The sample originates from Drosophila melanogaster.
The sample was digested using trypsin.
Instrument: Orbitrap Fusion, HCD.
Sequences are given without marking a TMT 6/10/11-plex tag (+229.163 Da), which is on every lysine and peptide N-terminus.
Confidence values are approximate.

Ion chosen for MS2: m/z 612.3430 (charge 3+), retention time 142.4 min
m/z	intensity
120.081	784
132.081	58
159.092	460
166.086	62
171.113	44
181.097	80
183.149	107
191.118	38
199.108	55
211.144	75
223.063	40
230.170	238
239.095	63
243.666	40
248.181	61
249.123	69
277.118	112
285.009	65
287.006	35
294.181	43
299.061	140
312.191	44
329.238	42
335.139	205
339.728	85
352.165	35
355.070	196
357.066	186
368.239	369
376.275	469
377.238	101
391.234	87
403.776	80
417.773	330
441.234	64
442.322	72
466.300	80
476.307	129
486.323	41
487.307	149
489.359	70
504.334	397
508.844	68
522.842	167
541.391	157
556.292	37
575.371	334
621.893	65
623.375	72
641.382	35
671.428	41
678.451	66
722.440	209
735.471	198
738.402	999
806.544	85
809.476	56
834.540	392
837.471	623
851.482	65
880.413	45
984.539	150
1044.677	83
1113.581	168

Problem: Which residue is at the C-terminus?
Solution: K, lysine.

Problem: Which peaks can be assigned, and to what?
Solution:
y1	376.275
y2	504.334
y3	575.371
y4	722.440
y5	851.482
b1	377.238
b2	476.307
b3	623.375
b4	738.402
b5	837.471
b6	984.539
b7	1113.581
y2-H2O	486.323
y2-NH3	487.307
a5	809.476
internal FE-CO	249.123
internal FE	277.118
F immonium	120.081
whole tag	230.170

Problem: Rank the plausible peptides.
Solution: FVFDVFEFAQK
Conf.: 0.99